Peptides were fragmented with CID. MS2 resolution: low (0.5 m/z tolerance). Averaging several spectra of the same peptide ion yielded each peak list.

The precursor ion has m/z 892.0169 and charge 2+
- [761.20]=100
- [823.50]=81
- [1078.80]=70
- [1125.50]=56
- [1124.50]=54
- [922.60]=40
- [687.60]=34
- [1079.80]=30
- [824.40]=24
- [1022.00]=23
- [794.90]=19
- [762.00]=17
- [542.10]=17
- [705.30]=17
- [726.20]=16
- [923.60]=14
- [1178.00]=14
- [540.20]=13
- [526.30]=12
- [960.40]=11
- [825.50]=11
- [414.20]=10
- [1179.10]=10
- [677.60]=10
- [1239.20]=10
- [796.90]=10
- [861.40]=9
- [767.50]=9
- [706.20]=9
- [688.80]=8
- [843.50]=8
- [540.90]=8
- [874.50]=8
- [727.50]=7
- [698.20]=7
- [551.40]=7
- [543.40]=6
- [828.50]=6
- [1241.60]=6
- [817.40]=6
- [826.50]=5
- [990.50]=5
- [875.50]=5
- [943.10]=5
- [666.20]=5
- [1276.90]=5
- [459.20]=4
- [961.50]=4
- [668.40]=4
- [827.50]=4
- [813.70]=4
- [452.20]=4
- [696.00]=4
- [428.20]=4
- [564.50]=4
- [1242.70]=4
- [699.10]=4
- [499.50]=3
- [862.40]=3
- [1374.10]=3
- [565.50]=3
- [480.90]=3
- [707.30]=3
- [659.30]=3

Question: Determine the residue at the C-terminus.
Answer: Arginine, R.

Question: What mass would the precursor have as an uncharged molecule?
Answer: Applying (m/z − 1.00728) × 2 yields 1782.019 Da.

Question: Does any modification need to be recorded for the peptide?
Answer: None to report.

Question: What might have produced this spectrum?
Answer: FDFPVVGVVPAIKPAAR - 99%

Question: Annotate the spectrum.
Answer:
y4: 414.20
y5: 542.10
y7: 726.20
y8: 823.50
y9: 922.60
y11: 1078.80
y11++: 540.20
y13: 1276.90
y14++: 687.60
y15++: 761.20
b6: 705.30
b8: 861.40
b9: 960.40
b12: 1241.60
b8-H2O: 843.50
b6 13C: 706.20
y8 13C: 824.40
b8 13C: 862.40
y9 13C: 923.60
b9 13C: 961.50
y11 13C: 1079.80
b12 13C: 1242.70

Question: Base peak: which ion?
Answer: That peak, m/z 761.20, is y15++: the last 15 residues (FPVVGVVPAIKPAAR), charge 2+.

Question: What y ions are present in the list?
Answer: y4, y5, y7, y8, y9, y11, y13, y14 and y15.

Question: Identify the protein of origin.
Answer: Glutamate racemase (murI, P22634), residues 107 to 123.

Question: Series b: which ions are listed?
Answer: b6, b8, b9 and b12.